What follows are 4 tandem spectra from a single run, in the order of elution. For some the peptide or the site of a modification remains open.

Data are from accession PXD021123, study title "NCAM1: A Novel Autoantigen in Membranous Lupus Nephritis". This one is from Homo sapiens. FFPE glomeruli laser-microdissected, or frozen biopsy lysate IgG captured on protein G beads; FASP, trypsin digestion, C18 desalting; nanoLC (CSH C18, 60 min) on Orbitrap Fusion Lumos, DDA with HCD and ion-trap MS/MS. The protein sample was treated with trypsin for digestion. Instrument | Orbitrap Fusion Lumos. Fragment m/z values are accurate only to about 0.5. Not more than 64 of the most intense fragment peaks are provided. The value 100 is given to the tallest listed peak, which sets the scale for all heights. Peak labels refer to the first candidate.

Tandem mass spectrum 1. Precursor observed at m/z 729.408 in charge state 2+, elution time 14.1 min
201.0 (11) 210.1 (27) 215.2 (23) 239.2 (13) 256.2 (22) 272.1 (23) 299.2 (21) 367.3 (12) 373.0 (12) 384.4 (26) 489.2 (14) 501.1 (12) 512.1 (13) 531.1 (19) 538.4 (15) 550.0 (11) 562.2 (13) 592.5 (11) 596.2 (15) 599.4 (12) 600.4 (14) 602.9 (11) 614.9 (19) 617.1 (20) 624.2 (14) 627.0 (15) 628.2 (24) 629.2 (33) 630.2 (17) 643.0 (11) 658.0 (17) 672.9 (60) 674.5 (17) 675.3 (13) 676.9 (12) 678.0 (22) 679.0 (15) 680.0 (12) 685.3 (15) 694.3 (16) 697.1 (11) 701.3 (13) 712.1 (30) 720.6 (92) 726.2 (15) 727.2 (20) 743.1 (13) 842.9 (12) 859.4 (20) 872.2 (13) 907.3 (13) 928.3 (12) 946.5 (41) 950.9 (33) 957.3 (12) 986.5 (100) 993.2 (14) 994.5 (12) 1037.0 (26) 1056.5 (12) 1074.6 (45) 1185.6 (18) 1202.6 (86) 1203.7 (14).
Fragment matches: b2-NH3 (239.2) | b2 (256.2) | b3-NH3 (367.3) | y4 (489.2) | b5 (599.4) | y11++ (672.9) | parent-H2O++ (720.6) | y7 (859.4) | y8 (946.5) | b9 or y9-H2O (1056.5) | y9 (1074.6) | y10 (1202.6) | y10 isotope (1203.7)
Proposed sequence: LK(me)QQSELQSQVR
ID confidence: 0.90

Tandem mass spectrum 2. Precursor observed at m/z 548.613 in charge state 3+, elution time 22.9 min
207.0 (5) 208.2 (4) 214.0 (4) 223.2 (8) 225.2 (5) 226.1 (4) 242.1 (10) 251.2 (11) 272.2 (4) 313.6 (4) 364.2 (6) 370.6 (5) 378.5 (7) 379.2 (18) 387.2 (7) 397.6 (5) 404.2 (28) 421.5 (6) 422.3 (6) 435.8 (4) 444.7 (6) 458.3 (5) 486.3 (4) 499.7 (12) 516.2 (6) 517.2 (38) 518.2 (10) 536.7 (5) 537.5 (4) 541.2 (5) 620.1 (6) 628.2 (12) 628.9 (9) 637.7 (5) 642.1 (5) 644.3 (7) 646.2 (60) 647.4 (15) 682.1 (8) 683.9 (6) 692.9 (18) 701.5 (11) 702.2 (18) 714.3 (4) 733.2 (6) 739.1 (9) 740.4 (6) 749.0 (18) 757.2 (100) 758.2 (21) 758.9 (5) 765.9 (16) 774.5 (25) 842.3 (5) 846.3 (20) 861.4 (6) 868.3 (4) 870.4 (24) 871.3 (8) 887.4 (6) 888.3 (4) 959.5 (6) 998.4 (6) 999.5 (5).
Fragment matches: a2 (214.0) | b2 (242.1) | y2-H2O (272.2) | b6++ (379.2) | y3 (404.2) | b8++ (499.7) | y4 (517.2) | y4 isotope (518.2) | y5-H2O or y10-H2O++ (628.2) | y5 (646.2) | y5 isotope (647.4) | y11-H2O++ (692.9) | y11++ (702.2) | b6 (757.2) | b6 isotope (758.2) | y12++ (765.9) | b7 (870.4) | b7 isotope (871.3) | y7 (887.4) | b8 (998.4)
Proposed sequence: LQEK(me)EDLQELNDR
ID confidence: 0.75
Competing matches: LQE(me)KEDLQELNDR - 0.05; LQEKE(me)DLQELNDR - 0.05

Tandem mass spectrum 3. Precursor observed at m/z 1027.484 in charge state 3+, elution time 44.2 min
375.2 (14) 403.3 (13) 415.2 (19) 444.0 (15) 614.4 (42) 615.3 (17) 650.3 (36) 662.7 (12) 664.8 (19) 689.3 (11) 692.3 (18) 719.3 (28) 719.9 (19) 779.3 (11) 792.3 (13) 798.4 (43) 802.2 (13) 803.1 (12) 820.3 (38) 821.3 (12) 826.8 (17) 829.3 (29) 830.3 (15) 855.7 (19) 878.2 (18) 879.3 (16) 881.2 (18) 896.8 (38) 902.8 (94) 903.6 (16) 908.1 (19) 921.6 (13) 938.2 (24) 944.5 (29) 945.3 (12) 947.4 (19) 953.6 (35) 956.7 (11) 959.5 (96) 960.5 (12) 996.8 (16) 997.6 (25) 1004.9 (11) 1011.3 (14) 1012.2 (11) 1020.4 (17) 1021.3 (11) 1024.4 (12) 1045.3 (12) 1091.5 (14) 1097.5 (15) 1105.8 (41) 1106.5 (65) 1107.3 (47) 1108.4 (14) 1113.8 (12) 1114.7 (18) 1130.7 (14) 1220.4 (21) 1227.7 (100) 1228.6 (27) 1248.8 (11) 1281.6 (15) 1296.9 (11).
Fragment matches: y3 or b4 (375.2) | y7++ (415.2) | y11++ (614.4) | y12++ (664.8) | y6 (692.3) | y15++ (798.4) | y7 (829.3) | y7 isotope (830.3) | y27+++ (902.8) | y8 (944.5) | y8 isotope (945.3) | y29+++ (959.5) | y22++ (1106.5) | y10 (1130.7) | y24++ (1220.4) | y11 (1227.7) | y11 isotope (1228.6) | y25++ (1248.8) | b14 (1281.6)
Proposed sequence: GFP(ox)GPP(ox)GP(ox)DGLPGSM(ox)GPP(ox)GTPSVDHGFLVTR
ID confidence: 0.30
Competing matches: GFP(ox)GP(ox)PGPDGLP(ox)GSM(ox)GPP(ox)GTPSVDHGFLVTR - 0.20; GFP(ox)GP(ox)PGP(ox)DGLP(ox)GSMGPP(ox)GTPSVDHGFLVTR - 0.05; GFP(ox)GP(ox)P(ox)GPDGLPGSM(ox)GPP(ox)GTPSVDHGFLVTR - 0.05

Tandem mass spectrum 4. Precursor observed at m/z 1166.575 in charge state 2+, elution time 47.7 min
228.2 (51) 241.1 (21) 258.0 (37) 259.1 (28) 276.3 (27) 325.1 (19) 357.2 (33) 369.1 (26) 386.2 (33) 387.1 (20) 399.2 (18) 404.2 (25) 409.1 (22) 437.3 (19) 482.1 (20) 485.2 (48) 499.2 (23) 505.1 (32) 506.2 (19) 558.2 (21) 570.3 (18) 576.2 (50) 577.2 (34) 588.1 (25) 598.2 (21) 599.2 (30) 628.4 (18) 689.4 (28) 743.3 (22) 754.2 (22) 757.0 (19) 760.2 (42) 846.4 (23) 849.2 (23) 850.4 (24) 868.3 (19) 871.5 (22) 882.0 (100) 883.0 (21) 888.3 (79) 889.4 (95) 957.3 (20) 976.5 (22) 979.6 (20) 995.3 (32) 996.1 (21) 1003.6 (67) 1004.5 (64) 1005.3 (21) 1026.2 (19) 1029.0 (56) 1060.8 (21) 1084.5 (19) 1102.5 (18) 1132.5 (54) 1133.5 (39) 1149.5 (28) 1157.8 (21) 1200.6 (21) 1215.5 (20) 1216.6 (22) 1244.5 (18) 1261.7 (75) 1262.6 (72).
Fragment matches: b2 (228.2) | y2 (276.3) | b3 (357.2) | y3 (404.2) | b4 (485.2) | y4 (505.1) | a5 (570.3) | y5 (576.2) | b5 (598.2) | y6 (689.4) | y7 (760.2) | b8-NH3 or y15++ (868.3) | y8-NH3 (871.5) | y8 (888.3) | y9 (1003.6) | y10 (1132.5) | y10 isotope (1133.5) | parent-H2O++ (1157.8) | b10 (1200.6) | y11-NH3 (1244.5) | y11 (1261.7) | y11 isotope (1262.6)
Proposed sequence: VQEQLSSLWEEN(deam)QALATQTR
ID confidence: 0.80
Competing matches: VQEQLSSLWEENQ(deam)ALATQTR - 0.15